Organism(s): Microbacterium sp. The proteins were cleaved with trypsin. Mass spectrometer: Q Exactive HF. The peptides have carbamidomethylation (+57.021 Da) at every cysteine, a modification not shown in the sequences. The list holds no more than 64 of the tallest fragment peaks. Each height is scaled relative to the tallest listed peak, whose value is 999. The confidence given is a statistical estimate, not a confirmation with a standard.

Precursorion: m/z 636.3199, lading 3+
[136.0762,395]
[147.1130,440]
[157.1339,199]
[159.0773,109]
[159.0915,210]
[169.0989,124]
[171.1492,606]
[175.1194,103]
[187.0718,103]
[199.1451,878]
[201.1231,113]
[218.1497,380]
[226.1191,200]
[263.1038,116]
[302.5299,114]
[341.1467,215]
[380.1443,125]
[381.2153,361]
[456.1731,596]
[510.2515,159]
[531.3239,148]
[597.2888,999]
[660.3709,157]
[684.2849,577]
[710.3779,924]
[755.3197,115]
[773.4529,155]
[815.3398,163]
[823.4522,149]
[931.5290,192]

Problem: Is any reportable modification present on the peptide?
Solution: Modifications to report: none.

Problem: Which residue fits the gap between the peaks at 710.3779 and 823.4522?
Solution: The separation is 113.0743, consistent with leucine or isoleucine (L/I) at residue mass 113.0841.

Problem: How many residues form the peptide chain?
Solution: 17 amino acid residues.

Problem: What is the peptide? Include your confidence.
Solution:
1. VVMPQDDLDAIISEYAK | firm

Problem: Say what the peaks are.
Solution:
  147.1130 y_1
  218.1497 y_2
  381.2153 y_3
  510.2515 y_4
  597.2888 y_5
  710.3779 y_6
  823.4522 y_7
  199.1451 b_2
  201.1231 y_2-NH3
  171.1492 a_2
  159.0773 internal DA-CO
  187.0718 internal DA
  226.1191 internal PQ
  341.1467 internal PQD
  380.1443 internal SEY
  456.1731 internal PQDD
  684.2849 internal PQDDLD
  136.0762 immonium Y

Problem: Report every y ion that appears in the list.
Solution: y1, y2, y3, y4, y5, y6 and y7.

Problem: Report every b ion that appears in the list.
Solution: b2.